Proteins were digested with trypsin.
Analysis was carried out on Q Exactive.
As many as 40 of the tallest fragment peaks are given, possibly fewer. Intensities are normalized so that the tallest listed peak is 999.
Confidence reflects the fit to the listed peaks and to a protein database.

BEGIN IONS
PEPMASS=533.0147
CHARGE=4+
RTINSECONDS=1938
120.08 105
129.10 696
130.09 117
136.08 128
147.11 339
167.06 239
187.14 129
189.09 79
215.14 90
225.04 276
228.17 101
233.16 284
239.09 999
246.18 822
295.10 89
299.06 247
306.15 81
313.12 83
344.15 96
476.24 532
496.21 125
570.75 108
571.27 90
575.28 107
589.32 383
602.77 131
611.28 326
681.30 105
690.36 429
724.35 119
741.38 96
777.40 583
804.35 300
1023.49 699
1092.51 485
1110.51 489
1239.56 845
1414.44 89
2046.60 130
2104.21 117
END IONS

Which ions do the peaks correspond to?
y1 +K 147.11, y2 +V 246.18, y4 +DD 476.24, y5 +I 589.32, y6 +T 690.36, y7 +S 777.40, b2 +VK 228.17, b9 1023.49, b10 +S 1110.51, b11 +E 1239.56, y1-18 129.10, y1-17 130.09, b10-18 1092.51, b11-18^2+ 611.28, internal TI-28 187.14, internal ST 189.09, internal TI 215.14, internal IDD 344.15

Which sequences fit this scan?
VKESHNVNDSELSTIDDVK
P(correct): 99%

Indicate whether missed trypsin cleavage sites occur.
Missed sites: 1, after K2.